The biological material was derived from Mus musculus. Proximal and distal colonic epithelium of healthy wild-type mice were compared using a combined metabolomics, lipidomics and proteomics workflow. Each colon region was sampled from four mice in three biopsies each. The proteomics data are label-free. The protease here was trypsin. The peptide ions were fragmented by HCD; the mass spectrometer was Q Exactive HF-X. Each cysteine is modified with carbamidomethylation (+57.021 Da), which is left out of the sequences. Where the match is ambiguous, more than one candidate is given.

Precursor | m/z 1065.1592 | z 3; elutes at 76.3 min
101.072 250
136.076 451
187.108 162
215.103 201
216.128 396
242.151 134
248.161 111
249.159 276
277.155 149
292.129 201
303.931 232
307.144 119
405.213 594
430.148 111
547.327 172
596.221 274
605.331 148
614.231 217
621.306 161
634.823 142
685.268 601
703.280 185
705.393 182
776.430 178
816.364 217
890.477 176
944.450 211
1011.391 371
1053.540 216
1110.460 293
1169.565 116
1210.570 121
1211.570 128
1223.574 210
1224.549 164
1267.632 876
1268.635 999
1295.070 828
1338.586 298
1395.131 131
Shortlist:
1. LYQLSPADSGEYVCQVAGSSHPEHEASFK (prob. 0.60)
2. something else (prob. 0.40)
Peak identities:
101.072,imm. Q
136.076,imm. Y
249.159,a2
277.155,b2
405.213,b3
605.331,b5
944.450,y8
1295.070,y24 2+
1338.586,y25 2+
1395.131,y26 2+